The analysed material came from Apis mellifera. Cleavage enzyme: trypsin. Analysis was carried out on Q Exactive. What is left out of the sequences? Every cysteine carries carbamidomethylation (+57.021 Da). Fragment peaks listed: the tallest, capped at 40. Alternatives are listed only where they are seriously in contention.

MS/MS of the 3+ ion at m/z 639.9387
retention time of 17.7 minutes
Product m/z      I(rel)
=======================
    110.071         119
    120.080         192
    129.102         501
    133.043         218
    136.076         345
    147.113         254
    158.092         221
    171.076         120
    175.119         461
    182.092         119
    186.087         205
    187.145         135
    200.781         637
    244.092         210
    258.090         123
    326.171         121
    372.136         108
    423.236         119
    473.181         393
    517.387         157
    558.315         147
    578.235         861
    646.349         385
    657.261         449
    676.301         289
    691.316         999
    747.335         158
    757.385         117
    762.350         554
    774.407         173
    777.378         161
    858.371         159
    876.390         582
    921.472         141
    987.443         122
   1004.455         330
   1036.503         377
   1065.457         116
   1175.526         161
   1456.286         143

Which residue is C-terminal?
That is arginine (R).

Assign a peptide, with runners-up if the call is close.
TPCNPSPCGANAICNER, 0.99

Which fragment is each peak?
m/z 175.119: y1+
m/z 578.235: y4+
m/z 691.316: y5+
m/z 762.350: y6+
m/z 876.390: y7+
m/z 1004.455: y9+
m/z 473.181: b4+
m/z 657.261: b6+
m/z 158.092: y1-NH3+
m/z 987.443: y9-NH3+
m/z 186.087: internal AN
m/z 244.092: internal NE
m/z 258.090: internal PC
m/z 133.043: Imm-C(cam)

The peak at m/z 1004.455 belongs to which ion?
The signal at m/z 1004.455 is annotated y9+: the last 9 residues (GANAICNER), charge 1+.